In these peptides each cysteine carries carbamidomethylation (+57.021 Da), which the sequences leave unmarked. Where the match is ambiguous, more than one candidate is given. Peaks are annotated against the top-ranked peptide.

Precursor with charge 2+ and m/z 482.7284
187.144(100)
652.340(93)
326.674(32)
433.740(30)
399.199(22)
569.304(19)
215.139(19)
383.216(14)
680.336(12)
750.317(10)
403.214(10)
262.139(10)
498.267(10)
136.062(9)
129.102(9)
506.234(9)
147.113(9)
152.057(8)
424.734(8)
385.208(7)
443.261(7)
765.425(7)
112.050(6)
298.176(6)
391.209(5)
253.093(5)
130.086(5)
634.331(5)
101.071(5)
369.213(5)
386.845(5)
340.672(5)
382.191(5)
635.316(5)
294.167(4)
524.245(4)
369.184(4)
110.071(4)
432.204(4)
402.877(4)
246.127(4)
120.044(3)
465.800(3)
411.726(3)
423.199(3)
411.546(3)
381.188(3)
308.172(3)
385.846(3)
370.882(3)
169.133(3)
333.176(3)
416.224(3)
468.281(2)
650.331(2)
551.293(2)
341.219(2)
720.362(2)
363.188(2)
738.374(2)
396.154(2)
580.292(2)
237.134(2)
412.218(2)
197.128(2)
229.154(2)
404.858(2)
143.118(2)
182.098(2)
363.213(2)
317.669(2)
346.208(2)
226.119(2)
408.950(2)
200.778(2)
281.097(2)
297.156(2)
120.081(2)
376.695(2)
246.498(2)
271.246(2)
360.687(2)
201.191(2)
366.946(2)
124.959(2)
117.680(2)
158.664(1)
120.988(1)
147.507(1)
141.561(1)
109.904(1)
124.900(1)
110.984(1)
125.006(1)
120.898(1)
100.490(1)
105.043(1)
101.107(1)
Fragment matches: y1 at 147.113 | y2 at 262.139 | y3 at 399.199 | y4 at 498.267 | y5 at 569.304 | y6 at 750.317 | y7++ at 432.204 | b2 at 215.139 | b3 at 396.154 | y1-H2O at 129.102 | y1-NH3 at 130.086 | y3-H2O at 381.188 | y5-H2O at 551.293 | y6-H3PO4 at 652.340 | y6-H3PO4++ at 326.674 | y7-H3PO4 at 765.425 | y7-H3PO4++ at 383.216 | y7-H2O++ at 423.199 | b2-H2O at 197.128 | b3-H3PO4 at 298.176 | b4-H3PO4 at 369.213 | b5-H3PO4 at 468.281 | b7-H3PO4 at 720.362 | b7-H3PO4++ at 360.687 | a2 at 187.144 | p-H3PO4++ at 433.740 | int VH at 237.134 | int HD at 253.093 | int AVH at 308.172 | immonium K at 101.107 | immonium H at 110.071
Rank 1: TLT[+79.9663]AVHDK
Probability: 0.99
PTMs: phosphorylation on T3 | Formula: C38H66N11O16P | Theoretical neutral mass: 963.4427 Da | Precursor mass error: -0.4 ppm | Share of listed intensity explained: 66% | Cleavages seen: 7 of 7 | Stretches of unproven order: none

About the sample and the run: Species in the dataset: Saccharomyces cerevisiae and Homo sapiens. Experimental condition: extract: phosphopeptides (Fe(III)-IMAC enrichment). Spectra were acquired on Orbitrap Fusion Lumos.